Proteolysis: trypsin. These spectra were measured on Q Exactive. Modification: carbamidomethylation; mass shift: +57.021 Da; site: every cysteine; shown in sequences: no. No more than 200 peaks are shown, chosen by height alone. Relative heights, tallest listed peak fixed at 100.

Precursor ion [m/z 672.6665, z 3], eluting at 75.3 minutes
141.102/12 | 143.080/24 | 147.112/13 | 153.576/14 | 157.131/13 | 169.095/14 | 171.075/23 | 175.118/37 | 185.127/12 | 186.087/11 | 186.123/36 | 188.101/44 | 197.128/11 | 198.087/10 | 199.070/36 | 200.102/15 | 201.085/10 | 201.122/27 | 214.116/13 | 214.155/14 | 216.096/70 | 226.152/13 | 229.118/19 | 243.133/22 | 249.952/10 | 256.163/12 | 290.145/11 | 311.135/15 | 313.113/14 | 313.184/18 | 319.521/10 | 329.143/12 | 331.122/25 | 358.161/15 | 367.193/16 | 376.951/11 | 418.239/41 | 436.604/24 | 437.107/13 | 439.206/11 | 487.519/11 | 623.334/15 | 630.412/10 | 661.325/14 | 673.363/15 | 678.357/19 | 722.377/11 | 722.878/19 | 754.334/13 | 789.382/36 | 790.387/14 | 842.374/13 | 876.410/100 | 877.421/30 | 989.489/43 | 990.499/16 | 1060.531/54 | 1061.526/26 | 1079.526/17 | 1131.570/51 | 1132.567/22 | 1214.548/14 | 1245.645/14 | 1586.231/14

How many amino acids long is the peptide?
20 residues in total.

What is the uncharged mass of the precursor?
Neutral mass: 2014.978 Da; formula: (m/z − 1.00728) × 3.

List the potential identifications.
NTDLEAQLAALSGAAGDKDR (99%)

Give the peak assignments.
876.410 (y9) | 216.096 (b2) | 1060.531 (y11) | 1131.570 (y12) | 188.101 (a2) | 989.489 (y10) | 418.239 (y3) | 175.118 (y1) | 199.070 (b2-NH3) | 789.382 (y8) | 877.421 (y9 isotope) | 201.122 (internal LS) | 1061.526 (y11 isotope) | 331.122 (b3) | 143.080 (internal AA) | 243.133 (internal LE) | 1132.567 (y12 isotope) | 229.118 (internal DL) | 722.878 (y15^2 isotope) | 313.184 (internal AQL) | 990.499 (y10 isotope) | 200.102 (internal AQ) | 358.161 (internal DLE) | 311.135 (internal EAQ-H2O) | 790.387 (y8 isotope) | 661.325 (y6) | 313.113 (b3-H2O) | 754.334 (b7-H2O) | 157.131 (internal LA-CO) | 329.143 (internal EAQ) | 256.163 (internal LAA) | 185.127 (internal LA) | 722.377 (y15^2) | 290.145 (y2) | 198.087 (b2-H2O) | 201.085 (internal EA)

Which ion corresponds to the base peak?
m/z 876.410: y9, the last 9 residues (SGAAGDKDR), charge 1+.

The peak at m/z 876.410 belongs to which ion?
The m/z 876.410 peak is y9, meaning the last 9 residues (SGAAGDKDR), charge 1+.

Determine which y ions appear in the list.
y1, y2, y3, y6, y8, y9, y10, y11, y12 and y15.

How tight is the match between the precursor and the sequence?
Against the calculated m/z of 672.6713, the error is -7.1 ppm.